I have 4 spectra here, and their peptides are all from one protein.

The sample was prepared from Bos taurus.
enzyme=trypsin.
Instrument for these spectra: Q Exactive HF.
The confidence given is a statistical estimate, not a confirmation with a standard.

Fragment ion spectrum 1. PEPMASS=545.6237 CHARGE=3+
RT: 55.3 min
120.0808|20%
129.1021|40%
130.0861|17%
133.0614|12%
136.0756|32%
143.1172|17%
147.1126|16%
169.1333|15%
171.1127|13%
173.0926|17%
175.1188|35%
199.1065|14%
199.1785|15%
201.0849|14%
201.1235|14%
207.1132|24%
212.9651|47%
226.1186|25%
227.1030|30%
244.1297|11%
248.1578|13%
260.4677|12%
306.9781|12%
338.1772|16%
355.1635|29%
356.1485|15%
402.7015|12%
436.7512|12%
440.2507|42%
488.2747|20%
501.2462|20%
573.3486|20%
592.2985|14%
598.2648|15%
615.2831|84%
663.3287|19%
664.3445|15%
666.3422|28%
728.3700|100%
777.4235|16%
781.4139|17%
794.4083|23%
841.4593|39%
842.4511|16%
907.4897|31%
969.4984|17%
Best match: DKPVPEQILNYYR
Conf.: very strong
Competing matches: nothing close
Fragment ions: y5 (728.3700); y4 (615.2831); b4 (440.2507); y6 (841.4593); y1 (175.1188); imm Y (136.0756); b8 (907.4897); b2-NH3 (227.1030); int(PEQ) (355.1635); b6 (666.3422); b2-H2O (226.1186); b7 (794.4083); y3 (501.2462); y7 (969.4984); y2 (338.1772); y4-NH3 (598.2648); b2 (244.1297)

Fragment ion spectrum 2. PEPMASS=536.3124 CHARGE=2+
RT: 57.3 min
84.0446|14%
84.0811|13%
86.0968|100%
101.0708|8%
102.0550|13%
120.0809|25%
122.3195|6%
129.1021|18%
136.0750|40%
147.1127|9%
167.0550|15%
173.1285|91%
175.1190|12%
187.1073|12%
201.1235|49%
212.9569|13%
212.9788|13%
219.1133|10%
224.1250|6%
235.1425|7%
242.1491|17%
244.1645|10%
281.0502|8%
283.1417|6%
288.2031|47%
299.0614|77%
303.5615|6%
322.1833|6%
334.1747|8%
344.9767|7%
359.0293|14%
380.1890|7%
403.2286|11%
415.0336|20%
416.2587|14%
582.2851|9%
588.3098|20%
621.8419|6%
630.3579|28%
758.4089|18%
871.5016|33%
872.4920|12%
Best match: SILQNLDLR
Conf.: very strong
Competing matches: nothing close
Fragment ions: imm L/I (86.0968); a2 (173.1285); b2 (201.1235); y2 (288.2031); y7 (871.5016); y5 (630.3579); y6 (758.4089); int(LQ) (242.1491); imm Q-NH3 (84.0446); y1 (175.1190); y3 (403.2286); imm Q (101.0708)

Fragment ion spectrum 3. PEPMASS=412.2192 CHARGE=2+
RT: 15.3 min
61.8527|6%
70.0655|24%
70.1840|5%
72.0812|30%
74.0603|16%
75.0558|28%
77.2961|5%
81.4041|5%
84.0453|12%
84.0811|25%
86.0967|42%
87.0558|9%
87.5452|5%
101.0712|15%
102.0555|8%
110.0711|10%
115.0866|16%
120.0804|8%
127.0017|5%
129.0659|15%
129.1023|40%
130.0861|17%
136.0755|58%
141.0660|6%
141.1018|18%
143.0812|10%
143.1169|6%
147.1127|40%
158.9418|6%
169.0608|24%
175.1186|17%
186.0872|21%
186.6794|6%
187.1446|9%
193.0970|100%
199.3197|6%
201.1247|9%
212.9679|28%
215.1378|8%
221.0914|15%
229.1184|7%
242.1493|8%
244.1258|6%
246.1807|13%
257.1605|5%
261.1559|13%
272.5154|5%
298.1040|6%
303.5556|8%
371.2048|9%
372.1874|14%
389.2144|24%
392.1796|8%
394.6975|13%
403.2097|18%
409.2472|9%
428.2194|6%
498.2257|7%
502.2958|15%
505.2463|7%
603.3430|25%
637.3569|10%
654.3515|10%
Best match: GYTLQNK
Conf.: very strong
Competing matches: nothing close
Fragment ions: a2 (193.0970); imm Y (136.0755); imm L/I (86.0967); y1-H2O (129.1023); y1 (147.1127); imm K-NH3 (84.0811); y5 (603.3430); y3 (389.2144); precursor-H2O++ (403.2097); y1-NH3 (130.0861); imm T (74.0603); b2 (221.0914); imm Q (101.0712); y4 (502.2958); y3-NH3 (372.1874); y2 (261.1559); imm Q-NH3 (84.0453); imm N (87.0558); y3-H2O (371.2048); y2-NH3 (244.1258)

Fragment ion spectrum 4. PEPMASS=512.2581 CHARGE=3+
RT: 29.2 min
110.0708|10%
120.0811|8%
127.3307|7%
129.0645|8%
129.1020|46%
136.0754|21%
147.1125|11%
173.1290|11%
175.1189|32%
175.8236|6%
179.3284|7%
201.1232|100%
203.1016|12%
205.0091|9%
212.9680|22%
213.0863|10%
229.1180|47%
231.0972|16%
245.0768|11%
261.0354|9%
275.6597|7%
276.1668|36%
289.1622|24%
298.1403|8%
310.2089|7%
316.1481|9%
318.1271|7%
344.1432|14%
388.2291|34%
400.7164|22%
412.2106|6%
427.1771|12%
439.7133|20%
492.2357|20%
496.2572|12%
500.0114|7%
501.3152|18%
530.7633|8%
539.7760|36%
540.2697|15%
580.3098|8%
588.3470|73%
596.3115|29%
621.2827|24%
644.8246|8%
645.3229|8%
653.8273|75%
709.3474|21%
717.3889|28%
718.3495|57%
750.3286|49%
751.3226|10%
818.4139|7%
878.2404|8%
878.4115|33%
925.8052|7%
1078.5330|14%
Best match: VEDLSLKEESETR
Conf.: very strong
Competing matches: nothing close
Fragment ions: a2 (201.1232); y11++ (653.8273); y12++ (718.3495); y6 (750.3286); b2 (229.1180); y9++ (539.7760); y2 (276.1668); y7 (878.4115); y1 (175.1189); y10++ (596.3115); y5 (621.2827); y12-H2O++ (709.3474); y7++ (439.7133); y4 (492.2357); int(ET) (231.0972); y9 (1078.5330); b3 (344.1432); int(ET-CO) (203.1016); y8++ (496.2572); int(ED) (245.0768); int(ET-H2O) (213.0863); a3 (316.1481); y11-NH3++ (645.3229); y11-H2O++ (644.8246); y9-H2O++ (530.7633); int(SET) (318.1271)

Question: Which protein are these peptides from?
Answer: Dedicator of cytokinesis 5 (DOCK5, A0A3Q1MC59).